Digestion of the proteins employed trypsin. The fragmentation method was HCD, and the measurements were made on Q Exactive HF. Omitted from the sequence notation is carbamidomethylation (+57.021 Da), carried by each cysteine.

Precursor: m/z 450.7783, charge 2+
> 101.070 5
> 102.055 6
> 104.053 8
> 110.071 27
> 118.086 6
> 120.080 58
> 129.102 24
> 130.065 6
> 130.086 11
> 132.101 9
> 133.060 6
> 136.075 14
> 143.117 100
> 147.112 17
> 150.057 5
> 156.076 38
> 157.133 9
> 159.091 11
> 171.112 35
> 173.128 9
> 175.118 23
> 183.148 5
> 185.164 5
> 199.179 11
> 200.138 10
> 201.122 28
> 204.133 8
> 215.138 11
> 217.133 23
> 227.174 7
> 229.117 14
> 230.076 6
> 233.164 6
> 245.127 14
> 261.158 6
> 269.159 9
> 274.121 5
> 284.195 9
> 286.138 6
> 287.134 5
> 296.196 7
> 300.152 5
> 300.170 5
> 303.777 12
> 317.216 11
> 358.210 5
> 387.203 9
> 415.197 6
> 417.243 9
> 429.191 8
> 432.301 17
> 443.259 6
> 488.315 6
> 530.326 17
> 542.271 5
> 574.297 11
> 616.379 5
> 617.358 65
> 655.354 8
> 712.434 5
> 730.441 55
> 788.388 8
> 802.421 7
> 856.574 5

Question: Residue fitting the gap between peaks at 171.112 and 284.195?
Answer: The gap comes to 113.083. The residue that fits is leucine or isoleucine (L/I), residue mass 113.084.

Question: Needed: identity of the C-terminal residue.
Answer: R (arginine).

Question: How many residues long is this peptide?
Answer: The peptide is 8 residues long.

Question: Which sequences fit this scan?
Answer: GILSLIER
Est. probability: 95%

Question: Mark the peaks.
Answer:
a2	143.117
y5	617.358
y6	730.441
b2	171.112
y1	175.118
y4	530.326
y3	417.243
b3	284.195
Imm-E	102.055
y2-NH3	287.134
y6-H2O	712.434

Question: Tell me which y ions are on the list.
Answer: y1, y3, y4, y5 and y6.